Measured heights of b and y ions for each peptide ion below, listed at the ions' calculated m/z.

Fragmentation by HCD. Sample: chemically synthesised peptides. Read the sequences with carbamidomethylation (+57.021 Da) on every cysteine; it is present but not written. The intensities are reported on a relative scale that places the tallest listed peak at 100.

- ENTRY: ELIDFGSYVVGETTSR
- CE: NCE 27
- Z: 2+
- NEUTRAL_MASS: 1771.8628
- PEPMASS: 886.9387
mz;Int.;label
175.12;5;y1+
243.13;46;b2+
262.15;2;y2+
356.22;10;b3+
363.20;6;y3+
464.25;18;y4+
471.24;15;b4+
593.29;7;y5+
618.31;6;b5+
650.31;68;y6+
651.82;5;y12++
675.33;3;b6+
709.33;1;y13++
749.38;58;y7+
762.37;6;b7+
765.88;5;y14++
848.45;44;y8+
925.43;7;b8+
1011.51;39;y9+
1024.50;9;b9+
1098.54;34;y10+
1155.56;100;y11+
1180.59;2;b11+
1302.63;37;y12+
1417.66;69;y13+
1530.74;14;y14+

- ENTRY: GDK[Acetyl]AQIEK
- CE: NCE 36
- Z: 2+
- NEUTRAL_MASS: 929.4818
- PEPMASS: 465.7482
mz;Int.;label
147.11;66;y1+
173.06;20;b2+
276.16;58;y2+
343.16;59;b3+
379.72;9;y6++
389.24;46;y3+
414.20;11;b4+
517.30;22;y4+
542.26;3;b5+
588.34;100;y5+
758.44;21;y6+

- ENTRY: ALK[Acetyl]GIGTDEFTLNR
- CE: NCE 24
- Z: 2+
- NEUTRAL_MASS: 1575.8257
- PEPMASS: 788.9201
mz;Int.;label
175.12;3;y1+
185.13;4;b2+
289.16;7;y2+
355.23;48;b3+
402.25;6;y3+
412.26;30;b4+
503.29;9;y4+
525.34;24;b5+
582.36;5;b6+
650.36;7;y5+
683.41;3;b7+
696.86;73;y12++
753.40;4;y13++
779.40;8;y6+
798.44;2;b8+
894.43;13;y7+
927.48;2;b9+
995.48;16;y8+
1052.50;100;y9+
1074.55;2;b10+
1165.58;17;y10+
1175.59;2;b11+
1222.61;78;y11+
1392.71;7;y12+
1402.72;1;b13+

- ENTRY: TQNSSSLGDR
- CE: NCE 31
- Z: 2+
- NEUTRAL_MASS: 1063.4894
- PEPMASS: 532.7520
mz;Int.;label
175.12;11;y1+
230.11;50;b2+
344.16;5;b3+
347.17;11;y3+
431.19;2;b4+
460.25;5;y4+
482.23;2;y9++
547.28;12;y5+
634.32;19;y6+
721.35;28;y7+
835.39;100;y8+

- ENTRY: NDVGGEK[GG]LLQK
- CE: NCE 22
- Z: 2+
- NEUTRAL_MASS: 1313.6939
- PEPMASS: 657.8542
mz;Int.;label
147.11;15;y1+
230.08;34;b2+
275.17;13;y2+
329.15;43;b3+
386.17;5;b4+
388.26;13;y3+
493.79;4;y8++
501.34;6;y4+
543.32;48;y9++
572.23;6;b6+
600.83;20;y10++
743.48;9;y5+
814.37;6;b7+
872.52;4;y6+
927.45;11;b8+
929.54;14;y7+
986.56;100;y8+
1040.54;16;b9+
1085.63;12;y9+
1168.60;13;b10+

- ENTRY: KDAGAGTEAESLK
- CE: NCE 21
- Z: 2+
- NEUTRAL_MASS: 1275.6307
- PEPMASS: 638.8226
mz;Int.;label
147.11;39;y1+
244.13;15;b2+
347.23;36;y3+
443.22;17;b5+
500.25;41;b6+
547.31;14;y5+
574.78;17;y12++
834.42;34;y8+
930.42;43;b10+
962.48;35;y10+
1017.45;16;b11+
1033.52;23;y11+
1130.53;24;b12+
1148.54;100;y12+

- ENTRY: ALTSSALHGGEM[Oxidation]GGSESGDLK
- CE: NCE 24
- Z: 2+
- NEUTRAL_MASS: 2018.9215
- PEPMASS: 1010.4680
mz;Int.;label
147.11;11;y1+
185.13;4;b2+
260.20;100;y2+
286.18;4;b3+
375.22;6;y3+
432.25;10;y4+
460.24;3;b5+
519.28;29;y5+
531.28;20;b6+
644.36;12;b7+
648.32;6;y6+
688.79;19;y14++
735.35;6;y7+
745.33;13;y15++
780.85;9;y16++
781.42;56;b8+
792.37;7;y8+
824.37;9;y17++
838.44;17;b9+
849.39;15;y9+
867.88;17;y18++
880.87;24;b19++
895.46;6;b10+
918.41;31;y19++
937.42;13;b20++
996.43;13;y10+
1024.51;15;b11+
1125.47;6;y11+
1171.54;12;b12+
1182.49;18;y12+
1239.52;69;y13+
1285.58;7;b14+
1372.62;6;b15+
1376.57;49;y14+
1489.66;13;y15+
1501.66;15;b16+
1560.70;4;y16+
1588.69;4;b17+
1645.71;3;b18+
1760.74;57;b19+
1873.82;6;b20+

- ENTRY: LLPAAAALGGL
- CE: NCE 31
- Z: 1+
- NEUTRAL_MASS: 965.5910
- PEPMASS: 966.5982
mz;Int.;label
227.18;13;b2+
246.14;7;y3+
324.23;7;b3+
359.23;8;y4+
395.27;17;b4+
466.30;24;b5+
537.34;39;b6+
608.38;100;b7+
721.46;11;b8+
740.43;39;y9+
835.50;8;b10+
853.51;13;y10+

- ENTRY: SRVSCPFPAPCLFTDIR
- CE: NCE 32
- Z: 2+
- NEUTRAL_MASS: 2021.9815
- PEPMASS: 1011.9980
mz;Int.;label
175.12;13;y1+
244.14;1;b2+
288.20;100;y2+
430.24;2;b4+
590.27;3;b5+
686.83;1;b12++
834.39;5;b7+
1002.48;8;b9+
1021.51;5;y8+
1189.60;7;y10+
1433.72;6;y12+
1735.79;12;b15+

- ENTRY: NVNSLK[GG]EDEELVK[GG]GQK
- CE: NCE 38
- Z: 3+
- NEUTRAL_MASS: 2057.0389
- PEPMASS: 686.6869
mz;Int.;label
147.11;28;y1+
214.12;42;b2+
275.17;7;y2+
328.16;8;b3+
332.19;67;y3+
415.19;4;b4+
574.33;100;y4+
673.40;55;y5+
765.89;9;y11++
786.48;30;y6+
915.53;20;y7+
1044.57;8;y8+
1159.60;22;y9+
1288.64;21;y10+
1530.78;6;y11+

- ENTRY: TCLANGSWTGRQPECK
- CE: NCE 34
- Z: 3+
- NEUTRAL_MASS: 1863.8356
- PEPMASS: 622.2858
mz;Int.;label
147.11;96;y1+
262.09;100;b2+
307.14;69;y2+
375.17;10;b3+
488.24;12;y8++
533.24;33;y4+
581.28;21;y9++
624.79;10;y10++
653.30;52;y11++
710.33;67;y12++
745.84;93;y13++
802.39;76;y14++
874.42;29;y7+
975.47;37;y8+
1161.55;26;y9+
1305.60;10;y11+

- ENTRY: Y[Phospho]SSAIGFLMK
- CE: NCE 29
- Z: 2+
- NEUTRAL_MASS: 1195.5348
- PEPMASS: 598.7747
mz;Int.;label
147.11;20;y1+
278.15;25;y2+
331.07;28;b2+
391.24;19;y3+
418.10;16;b3+
489.14;12;b4+
538.31;4;y4+
595.33;100;y5+
708.41;55;y6+
779.45;33;y7+
866.48;71;y8+
953.51;17;y9+

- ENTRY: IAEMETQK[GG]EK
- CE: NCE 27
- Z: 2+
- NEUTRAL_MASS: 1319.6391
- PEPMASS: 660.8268
mz;Int.;label
147.11;19;y1+
185.13;87;b2+
314.17;73;b3+
504.24;20;y7++
518.29;30;y3+
568.77;54;y8++
604.28;78;y9++
646.35;29;y4+
747.40;67;y5+
876.44;100;y6+
1007.48;79;y7+
1136.53;88;y8+
1207.56;45;y9+

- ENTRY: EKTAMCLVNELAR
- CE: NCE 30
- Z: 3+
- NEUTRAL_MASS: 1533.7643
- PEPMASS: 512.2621
mz;Int.;label
175.12;9;y1+
246.16;8;y2+
258.14;2;b2+
359.24;14;y3+
361.15;3;b6++
488.28;16;y4+
553.28;2;y9++
561.27;3;b5+
602.33;100;y5+
639.32;2;y11++
701.39;36;y6+
721.30;13;b6+
814.48;10;y7+
834.38;14;b7+
974.51;2;y8+